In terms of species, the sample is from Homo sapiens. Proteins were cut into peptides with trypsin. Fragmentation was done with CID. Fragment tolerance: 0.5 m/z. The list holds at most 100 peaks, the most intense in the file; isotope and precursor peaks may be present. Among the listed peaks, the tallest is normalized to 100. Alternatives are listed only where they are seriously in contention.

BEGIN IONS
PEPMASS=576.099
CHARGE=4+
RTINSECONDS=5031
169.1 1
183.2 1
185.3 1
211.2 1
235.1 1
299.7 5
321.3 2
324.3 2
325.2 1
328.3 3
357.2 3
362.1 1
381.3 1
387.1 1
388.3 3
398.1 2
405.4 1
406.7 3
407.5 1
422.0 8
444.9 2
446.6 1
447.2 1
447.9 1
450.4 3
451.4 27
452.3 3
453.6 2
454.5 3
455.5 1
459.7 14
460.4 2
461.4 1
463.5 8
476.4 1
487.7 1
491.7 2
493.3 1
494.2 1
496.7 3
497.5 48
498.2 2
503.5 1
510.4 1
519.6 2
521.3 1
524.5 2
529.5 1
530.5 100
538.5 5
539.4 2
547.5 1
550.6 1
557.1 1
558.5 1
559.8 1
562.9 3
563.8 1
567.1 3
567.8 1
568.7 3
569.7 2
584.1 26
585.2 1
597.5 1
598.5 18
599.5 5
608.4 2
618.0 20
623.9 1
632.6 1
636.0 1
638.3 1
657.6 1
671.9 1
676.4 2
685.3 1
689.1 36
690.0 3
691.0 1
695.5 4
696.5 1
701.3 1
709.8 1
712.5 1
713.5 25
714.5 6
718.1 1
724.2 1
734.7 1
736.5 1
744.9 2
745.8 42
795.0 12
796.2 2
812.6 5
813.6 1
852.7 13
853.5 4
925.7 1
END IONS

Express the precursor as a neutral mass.
Neutral mass: 2300.367 Da; formula: (m/z − 1.00728) × 4.

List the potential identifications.
[TMTpro]-EGNK[TMTpro]EPILVDFK[TMTpro]
How sure: 0.99

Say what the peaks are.
357.2 = y3++, 451.4 = y1, 452.3 = y1 isotope, 568.7 = y7++, 584.1 = b5++, 598.5 = y2, 599.5 = y2 isotope, 689.1 = b7++, 695.5 = y3-H2O, 696.5 = y3-H2O isotope, 713.5 = y3, 714.5 = y3 isotope, 745.8 = b8++, 795.0 = b9++, 812.6 = y4, 813.6 = y4 isotope, 852.7 = b10++

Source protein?
Protein SON (SON, P18583), residues 2329 to 2340.

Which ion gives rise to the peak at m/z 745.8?
It is b8++ at m/z 745.8: the first 8 residues (EGNKEPIL), charge 2+.

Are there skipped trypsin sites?
Missed sites: 1, after K4.

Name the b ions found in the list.
b5, b7, b8, b9 and b10.